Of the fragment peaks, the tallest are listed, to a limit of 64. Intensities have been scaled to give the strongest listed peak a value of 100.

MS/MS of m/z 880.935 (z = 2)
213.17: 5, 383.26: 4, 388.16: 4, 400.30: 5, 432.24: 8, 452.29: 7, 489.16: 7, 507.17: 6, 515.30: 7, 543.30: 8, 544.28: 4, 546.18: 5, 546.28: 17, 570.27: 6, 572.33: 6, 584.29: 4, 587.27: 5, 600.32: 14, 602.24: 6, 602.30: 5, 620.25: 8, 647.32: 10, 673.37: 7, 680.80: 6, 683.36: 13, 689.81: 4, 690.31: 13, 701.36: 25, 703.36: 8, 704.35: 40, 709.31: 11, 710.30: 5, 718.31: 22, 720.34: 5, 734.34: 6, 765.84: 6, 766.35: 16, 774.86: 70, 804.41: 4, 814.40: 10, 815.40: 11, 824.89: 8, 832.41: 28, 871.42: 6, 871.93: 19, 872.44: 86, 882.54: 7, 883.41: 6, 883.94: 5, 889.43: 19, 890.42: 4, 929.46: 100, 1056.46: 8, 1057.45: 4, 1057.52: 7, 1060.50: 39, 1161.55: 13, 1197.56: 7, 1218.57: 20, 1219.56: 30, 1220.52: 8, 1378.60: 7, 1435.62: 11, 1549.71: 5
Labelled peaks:
y4 546.28
y5 +T 647.32
y6 +G 704.35
y8 +PA 872.44
y9 +G 929.46
y10 +M 1060.50
y11 +T 1161.55
y12 +G 1218.57
y13 +C[+57.0215] 1378.60
y13^2 689.81
y14 +G 1435.62
y14^2 718.31
y15^2 +L 774.86
b4 383.26
b5 +C[+57.0215] 543.30
b6 +G 600.32
b7 +T 701.36
b8 +M 832.41
b9 +G 889.43
b11 +PA 1057.52
y13-H2O^2 680.80
y14-H2O^2 709.31
b7-H2O 683.36
b8-H2O 814.40
b9-H2O 871.42
a5 515.30
a7 673.37
a8 804.41
prec-H2O^2 871.93
internal LGC[+57.0215]G 388.16
b8-H2O M+1 815.40
Best candidate: IVLGC[+57.0215]GTMGPAGTNWAR
Certainty: 0.99
Runners-up: nothing close
Mods: carbamidomethylation on C5; Calculated mass: 1759.8498 Da; Intensity explained: 73%; Bonds covered: 11 of 16; Measured neutral mass: 1759.855 Da; Stretches of unproven order: I1-V2, P10-A11, N14-R17

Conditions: The analysed material came from Adineta vaga. The sample: material: whole animal soluble protein extract. Peptides were generated by digestion with trypsin. Data were collected on timsTOF Pro.